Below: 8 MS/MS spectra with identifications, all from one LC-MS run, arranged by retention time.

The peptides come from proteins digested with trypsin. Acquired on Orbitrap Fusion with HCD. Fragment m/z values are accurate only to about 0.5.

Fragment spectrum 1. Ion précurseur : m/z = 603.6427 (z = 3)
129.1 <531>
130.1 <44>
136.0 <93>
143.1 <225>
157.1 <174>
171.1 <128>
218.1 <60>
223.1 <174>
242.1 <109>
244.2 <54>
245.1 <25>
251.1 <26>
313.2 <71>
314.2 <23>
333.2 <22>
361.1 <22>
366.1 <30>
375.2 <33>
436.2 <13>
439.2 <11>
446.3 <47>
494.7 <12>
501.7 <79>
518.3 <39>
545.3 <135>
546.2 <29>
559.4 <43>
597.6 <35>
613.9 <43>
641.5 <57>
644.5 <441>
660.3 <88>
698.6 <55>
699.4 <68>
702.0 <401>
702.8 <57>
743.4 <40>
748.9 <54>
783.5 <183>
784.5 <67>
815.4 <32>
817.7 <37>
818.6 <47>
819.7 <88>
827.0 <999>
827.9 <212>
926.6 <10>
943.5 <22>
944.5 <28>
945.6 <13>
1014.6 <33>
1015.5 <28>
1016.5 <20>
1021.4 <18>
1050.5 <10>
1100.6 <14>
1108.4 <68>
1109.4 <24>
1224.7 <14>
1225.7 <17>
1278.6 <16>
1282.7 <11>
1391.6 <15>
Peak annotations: y3+ (375.2) | y4+ (446.3) | y5+ (545.3) | y6+ (660.3) | y9++ (501.7) | y10++ (559.4) | y12++ (644.5) | y13++ (702.0) | y14++ (783.5) | y15++ (827.0) | b2+ (157.1) | b10+ (1050.5) | a2+ (129.1) | immonium Y (136.0) | y5+ 13C (546.2)
Proposed peptides:
1) GVSYDGLDRSVDVAISR: 99%

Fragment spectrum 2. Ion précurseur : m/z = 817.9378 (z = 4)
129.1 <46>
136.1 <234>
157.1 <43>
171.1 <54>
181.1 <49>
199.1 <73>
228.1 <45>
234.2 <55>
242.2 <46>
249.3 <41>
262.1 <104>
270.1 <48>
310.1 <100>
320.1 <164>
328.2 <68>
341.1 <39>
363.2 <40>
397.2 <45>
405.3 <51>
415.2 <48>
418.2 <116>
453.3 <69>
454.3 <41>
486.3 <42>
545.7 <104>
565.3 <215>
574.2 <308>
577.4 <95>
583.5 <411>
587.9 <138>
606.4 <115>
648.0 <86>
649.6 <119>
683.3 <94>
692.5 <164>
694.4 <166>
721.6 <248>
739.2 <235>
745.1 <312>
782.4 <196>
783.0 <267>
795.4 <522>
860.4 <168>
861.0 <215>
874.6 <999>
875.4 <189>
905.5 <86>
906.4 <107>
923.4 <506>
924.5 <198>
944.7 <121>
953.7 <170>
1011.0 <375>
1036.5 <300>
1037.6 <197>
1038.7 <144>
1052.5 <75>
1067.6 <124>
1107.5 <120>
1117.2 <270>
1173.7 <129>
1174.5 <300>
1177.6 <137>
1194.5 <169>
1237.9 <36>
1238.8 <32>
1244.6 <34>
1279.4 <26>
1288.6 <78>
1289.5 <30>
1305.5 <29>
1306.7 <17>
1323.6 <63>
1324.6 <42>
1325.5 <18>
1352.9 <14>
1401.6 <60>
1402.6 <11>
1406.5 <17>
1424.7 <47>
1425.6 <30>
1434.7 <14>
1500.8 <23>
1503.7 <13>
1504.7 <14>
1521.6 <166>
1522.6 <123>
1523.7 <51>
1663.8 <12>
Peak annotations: y2+ (262.1) | y3++ (181.1) | y4+ (418.2) | y5+ (565.3) | y7+ (795.4) | y8+ (923.4) | y9+ (1036.5) | y10+ (1107.5) | y11+ (1194.5) | y12+ (1323.6) | y13+ (1424.7) | y14+ (1521.6) | b2+ (270.1) | b2++ (136.1) | b11++ (648.0) | b16++ (874.6) | b16+++ (583.5) | b18+++ (649.6) | b19+++ (692.5) | b20+++ (721.6) | b21++ (1117.2) | b21+++ (745.1) | b22++ (1173.7) | b23++ (1237.9) | y1-H2O+ (157.1) | y8-H2O+ (905.5) | y8-NH3+ (906.4) | y11-NH3+ (1177.6) | a2+ (242.2) | a6+ (683.3) | y6+ or b6-NH3+ (694.4) | b14++ or y22+++ (782.4) | y9+ 13C (1037.6) | y12+ 13C (1324.6) | y13+ 13C (1425.6) | y14+ 13C (1522.6)
Proposed peptides:
1) IREQIARGELKPGDALPTESALQTEFGVSR: 99%

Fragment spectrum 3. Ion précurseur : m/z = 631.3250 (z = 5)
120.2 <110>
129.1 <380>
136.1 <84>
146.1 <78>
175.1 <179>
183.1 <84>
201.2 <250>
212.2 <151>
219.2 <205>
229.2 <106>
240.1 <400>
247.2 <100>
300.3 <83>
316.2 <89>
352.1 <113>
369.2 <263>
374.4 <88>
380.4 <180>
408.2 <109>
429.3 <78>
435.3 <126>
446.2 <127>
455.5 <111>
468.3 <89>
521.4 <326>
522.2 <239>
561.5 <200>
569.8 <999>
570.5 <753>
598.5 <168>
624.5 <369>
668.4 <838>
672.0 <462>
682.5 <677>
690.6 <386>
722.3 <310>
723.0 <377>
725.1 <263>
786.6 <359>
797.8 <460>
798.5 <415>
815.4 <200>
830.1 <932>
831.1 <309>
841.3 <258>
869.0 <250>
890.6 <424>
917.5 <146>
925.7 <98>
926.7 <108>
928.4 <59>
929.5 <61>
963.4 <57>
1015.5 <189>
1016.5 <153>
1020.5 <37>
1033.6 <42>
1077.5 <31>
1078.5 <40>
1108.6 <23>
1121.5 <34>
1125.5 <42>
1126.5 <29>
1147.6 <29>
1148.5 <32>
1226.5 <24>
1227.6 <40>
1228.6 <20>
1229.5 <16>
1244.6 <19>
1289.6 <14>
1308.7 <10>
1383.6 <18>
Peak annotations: y1+ (175.1) | y9++ (521.4) | y10++ (569.8) | y12++ (672.0) | y13++ (722.3) | y14++ (786.6) | y15++ (830.1) | y22+++ (841.3) | b2++ (129.1) | b10+ (1244.6) | y10-NH3+ (1121.5) | b2-NH3+ (240.1) | b3-NH3+ (369.2) | b4-NH3+ (468.3) | b10-H2O+ (1226.5) | b10-NH3+ (1227.6) | b16-H2O++ (925.7) | a2+ (229.2) | y3+ or b6++ (374.4) | y5-H2O+ or b15-H2O+++ (598.5) | immonium F (120.2) | b10-NH3+ 13C (1228.6)
Proposed peptides:
1) QQEVFDLIRDHISQTGM[+15.9949]PPTRAEIAQR: 90%

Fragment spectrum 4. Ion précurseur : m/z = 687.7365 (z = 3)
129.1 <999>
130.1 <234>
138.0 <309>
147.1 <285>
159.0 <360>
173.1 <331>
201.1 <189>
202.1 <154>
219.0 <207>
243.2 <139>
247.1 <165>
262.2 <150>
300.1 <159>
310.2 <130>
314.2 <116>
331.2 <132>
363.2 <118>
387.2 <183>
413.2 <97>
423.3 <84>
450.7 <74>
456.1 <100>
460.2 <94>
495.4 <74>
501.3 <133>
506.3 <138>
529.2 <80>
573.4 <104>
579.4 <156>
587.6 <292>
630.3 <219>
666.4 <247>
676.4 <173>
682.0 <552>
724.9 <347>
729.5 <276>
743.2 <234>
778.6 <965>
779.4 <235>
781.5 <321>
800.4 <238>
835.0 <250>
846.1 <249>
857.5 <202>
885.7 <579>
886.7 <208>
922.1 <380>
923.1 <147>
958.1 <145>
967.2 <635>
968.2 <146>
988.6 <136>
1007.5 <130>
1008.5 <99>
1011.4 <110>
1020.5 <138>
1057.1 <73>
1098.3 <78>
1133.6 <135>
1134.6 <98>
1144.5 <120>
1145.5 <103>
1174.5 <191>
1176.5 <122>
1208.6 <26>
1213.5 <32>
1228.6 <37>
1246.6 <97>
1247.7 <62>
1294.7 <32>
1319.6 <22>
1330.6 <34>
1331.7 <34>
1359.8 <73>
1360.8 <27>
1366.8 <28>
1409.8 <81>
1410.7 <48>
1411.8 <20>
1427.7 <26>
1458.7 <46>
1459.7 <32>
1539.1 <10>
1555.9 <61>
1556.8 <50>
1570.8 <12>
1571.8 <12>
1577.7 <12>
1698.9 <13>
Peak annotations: y1+ (147.1) | y2+ (262.2) | y3+ (363.2) | y8++ (460.2) | y9+ (1020.5) | y10+ (1133.6) | y11+ (1246.6) | y12+ (1359.8) | y13+ (1458.7) | y14+ (1555.9) | y14++ (778.6) | y15++ (835.0) | y16++ (885.7) | y17++ (967.2) | b4+ (506.3) | b13++ (743.2) | b15+ (1698.9) | y1-H2O+ (129.1) | y11-H2O+ (1228.6) | b12-H2O++ (676.4) | b17++ or y17-H2O++ (958.1) | precursor-H2O+++ (682.0) | y10+ 13C (1134.6) | y11+ 13C (1247.7) | y12+ 13C (1360.8) | y13+ 13C (1459.7) | y14+ 13C (1556.8)
Proposed peptides:
1) KYTLPVLILTARDTLTDK: 99%

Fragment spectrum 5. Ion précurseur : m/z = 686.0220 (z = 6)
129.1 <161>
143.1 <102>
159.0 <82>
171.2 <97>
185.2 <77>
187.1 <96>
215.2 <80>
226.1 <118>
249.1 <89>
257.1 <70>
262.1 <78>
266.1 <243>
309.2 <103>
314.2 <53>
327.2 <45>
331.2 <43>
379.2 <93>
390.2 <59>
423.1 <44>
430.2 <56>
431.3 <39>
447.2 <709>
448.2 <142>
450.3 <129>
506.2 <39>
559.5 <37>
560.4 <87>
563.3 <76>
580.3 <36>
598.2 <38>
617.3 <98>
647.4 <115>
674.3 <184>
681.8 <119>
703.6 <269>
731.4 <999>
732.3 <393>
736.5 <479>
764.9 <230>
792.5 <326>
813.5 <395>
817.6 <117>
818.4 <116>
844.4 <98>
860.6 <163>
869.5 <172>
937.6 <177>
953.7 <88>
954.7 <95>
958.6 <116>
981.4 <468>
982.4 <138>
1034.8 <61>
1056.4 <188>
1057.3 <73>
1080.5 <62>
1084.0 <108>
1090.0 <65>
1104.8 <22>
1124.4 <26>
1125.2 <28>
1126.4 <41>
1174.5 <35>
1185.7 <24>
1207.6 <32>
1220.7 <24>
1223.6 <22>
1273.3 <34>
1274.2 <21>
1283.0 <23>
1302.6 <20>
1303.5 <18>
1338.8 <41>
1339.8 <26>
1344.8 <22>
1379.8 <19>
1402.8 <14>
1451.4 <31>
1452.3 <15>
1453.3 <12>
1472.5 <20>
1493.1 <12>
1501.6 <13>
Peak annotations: y2+ (262.1) | y3+ (390.2) | y4+ (447.2) | y5+ (560.4) | y6+ (617.3) | y6++ (309.2) | y7+ (674.3) | y8+ (731.4) | y9+ (844.4) | y21+++ (736.5) | b2+ (266.1) | b3+ (379.2) | b4+ (450.3) | b5+ (563.3) | b10+ (1080.5) | b15++ (860.6) | b16++ (953.7) | b24+++ (937.6) | b25+++ (981.4) | y4-NH3+ (430.2) | b2-NH3+ (249.1) | b6-NH3+ (647.4) | b27+++ or y11-NH3+ (1056.4) | immonium W (159.0) | y4+ 13C (448.2) | y8+ 13C (732.3)
Proposed peptides:
1) HQLALTGDEDRLQLEWHQALLRGEMPQTIGGGIGQSR: 99%

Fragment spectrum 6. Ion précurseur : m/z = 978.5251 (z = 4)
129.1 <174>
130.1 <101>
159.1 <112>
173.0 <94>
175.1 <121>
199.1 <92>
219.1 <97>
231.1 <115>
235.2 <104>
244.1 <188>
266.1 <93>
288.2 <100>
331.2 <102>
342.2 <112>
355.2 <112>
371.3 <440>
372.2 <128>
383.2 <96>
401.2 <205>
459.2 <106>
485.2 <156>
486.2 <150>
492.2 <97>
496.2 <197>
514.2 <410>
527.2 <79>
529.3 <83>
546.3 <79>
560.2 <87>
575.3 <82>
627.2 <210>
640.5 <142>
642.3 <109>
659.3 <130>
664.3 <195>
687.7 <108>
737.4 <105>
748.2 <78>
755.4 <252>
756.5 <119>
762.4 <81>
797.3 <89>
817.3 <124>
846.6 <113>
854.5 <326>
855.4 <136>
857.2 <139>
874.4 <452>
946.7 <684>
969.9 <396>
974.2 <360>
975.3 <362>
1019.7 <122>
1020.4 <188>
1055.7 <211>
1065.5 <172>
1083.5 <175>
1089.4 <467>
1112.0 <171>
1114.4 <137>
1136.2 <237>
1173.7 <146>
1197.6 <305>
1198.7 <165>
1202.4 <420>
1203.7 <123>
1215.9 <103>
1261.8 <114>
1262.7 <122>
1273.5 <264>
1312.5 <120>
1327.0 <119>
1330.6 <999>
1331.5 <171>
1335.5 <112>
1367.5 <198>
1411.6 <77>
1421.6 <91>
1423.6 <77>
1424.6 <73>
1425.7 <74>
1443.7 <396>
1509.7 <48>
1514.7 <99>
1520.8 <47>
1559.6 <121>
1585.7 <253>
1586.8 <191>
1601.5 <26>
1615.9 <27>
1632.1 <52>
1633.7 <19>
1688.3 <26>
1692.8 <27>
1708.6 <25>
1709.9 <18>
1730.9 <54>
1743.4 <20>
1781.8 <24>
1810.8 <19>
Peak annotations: y2+ (244.1) | y3+ (331.2) | y5+ (485.2) | y9+ (854.5) | y11++ (546.3) | y16+ (1633.7) | y17++ (874.4) | y27++ (1367.5) | y28++ (1423.6) | y32++ (1632.1) | y33+++ (1112.0) | b2+ (266.1) | b7+ (748.2) | b10+ (1065.5) | b21++ (1083.5) | b23++ (1197.6) | b27++ (1411.6) | y1-H2O+ (129.1) | y16-H2O+ (1615.9) | b35-H2O++ (1781.8) | y8+ or y23+++ (797.3) | b24++ or y37+++ (1261.8) | precursor-H2O++++ (974.2) | y9+ 13C (855.4)
Proposed peptides:
1) KHQIAAVGLFLGDGDSVKVTQLDEELGHVGLAQPGSPK: 95%

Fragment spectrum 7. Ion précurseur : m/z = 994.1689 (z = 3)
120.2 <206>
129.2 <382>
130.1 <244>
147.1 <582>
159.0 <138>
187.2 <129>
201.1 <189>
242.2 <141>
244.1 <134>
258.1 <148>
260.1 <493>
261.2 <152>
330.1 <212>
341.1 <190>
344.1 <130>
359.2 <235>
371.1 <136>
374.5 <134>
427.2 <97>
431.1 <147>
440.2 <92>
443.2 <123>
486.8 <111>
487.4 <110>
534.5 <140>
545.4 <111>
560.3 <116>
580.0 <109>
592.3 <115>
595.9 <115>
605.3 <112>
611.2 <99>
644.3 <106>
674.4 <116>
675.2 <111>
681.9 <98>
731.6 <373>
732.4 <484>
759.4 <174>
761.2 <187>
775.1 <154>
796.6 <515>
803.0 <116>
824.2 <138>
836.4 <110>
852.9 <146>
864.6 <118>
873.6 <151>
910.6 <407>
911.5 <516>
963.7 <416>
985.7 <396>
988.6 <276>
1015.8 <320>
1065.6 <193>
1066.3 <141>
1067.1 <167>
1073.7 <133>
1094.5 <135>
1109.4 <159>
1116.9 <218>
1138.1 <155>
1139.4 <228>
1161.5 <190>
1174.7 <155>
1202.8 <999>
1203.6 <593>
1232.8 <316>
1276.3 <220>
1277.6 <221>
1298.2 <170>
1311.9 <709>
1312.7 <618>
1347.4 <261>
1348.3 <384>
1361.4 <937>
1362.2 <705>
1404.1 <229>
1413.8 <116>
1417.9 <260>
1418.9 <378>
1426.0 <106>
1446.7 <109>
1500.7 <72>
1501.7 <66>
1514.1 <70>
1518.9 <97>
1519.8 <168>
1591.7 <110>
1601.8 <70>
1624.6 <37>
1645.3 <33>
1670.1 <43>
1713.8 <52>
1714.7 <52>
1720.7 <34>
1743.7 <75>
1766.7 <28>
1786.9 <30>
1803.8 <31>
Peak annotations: y1+ (147.1) | y2+ (260.1) | y3+ (359.2) | y11+ (1161.5) | y14+ (1518.9) | b3+ (341.1) | b11++ (674.4) | b12++ (732.4) | b13+ (1591.7) | b13++ (796.6) | b15++ (910.6) | b17++ (1015.8) | b19++ (1109.4) | b20++ (1138.1) | b21++ (1202.8) | b22++ (1276.3) | b23++ (1311.9) | b24++ (1361.4) | b25++ (1417.9) | y1-H2O+ (129.2) | y2-H2O+ (242.2) | y5-NH3+ (560.3) | y14-H2O+ (1500.7) | y21-H2O++ (1232.8) | immonium F (120.2) | y14-H2O+ 13C (1501.7)
Proposed peptides:
1) LNLGTREMFREDEPMPLTSGEFAVLK: 99%

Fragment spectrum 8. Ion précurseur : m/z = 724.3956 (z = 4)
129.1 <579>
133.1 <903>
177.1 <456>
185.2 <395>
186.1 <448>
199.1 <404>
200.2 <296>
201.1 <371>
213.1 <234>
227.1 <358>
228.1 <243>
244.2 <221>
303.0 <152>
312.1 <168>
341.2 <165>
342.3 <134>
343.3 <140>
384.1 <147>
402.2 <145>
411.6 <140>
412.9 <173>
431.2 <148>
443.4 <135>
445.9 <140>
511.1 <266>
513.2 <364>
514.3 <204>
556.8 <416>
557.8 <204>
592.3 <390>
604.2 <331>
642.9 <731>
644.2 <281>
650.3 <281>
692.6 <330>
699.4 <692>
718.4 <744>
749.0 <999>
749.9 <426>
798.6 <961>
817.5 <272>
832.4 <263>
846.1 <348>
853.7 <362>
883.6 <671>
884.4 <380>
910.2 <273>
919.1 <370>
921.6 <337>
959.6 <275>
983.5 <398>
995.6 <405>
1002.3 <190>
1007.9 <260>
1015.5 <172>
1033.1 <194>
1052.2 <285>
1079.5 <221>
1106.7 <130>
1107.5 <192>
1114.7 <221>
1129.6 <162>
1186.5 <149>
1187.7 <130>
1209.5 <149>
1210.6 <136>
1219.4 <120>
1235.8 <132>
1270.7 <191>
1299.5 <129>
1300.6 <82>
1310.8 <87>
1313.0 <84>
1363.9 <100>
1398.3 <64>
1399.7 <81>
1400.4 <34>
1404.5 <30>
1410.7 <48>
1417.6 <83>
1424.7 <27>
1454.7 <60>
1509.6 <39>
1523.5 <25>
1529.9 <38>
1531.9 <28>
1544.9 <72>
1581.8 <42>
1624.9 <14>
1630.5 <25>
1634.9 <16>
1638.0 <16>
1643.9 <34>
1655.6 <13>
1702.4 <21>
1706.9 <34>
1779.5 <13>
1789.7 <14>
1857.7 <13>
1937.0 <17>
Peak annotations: y9++ (556.8) | y10++ (592.3) | y11++ (642.9) | y13++ (749.0) | y14++ (798.6) | y16++ (883.6) | y17++ (919.1) | y18++ (983.5) | y19++ (1033.1) | y20++ (1106.7) | y26++ (1398.3) | b11+ (1129.6) | b12+ (1186.5) | b13+ (1299.5) | y17-H2O++ (910.2) | a2+ (129.1) | b13++ or y5-H2O+ (650.3) | b12+ 13C (1187.7) | b13+ 13C (1300.6)
Proposed peptides:
1) VGEVANLM[+15.9949]VEAGLVVLTAFISPHRAER: 90%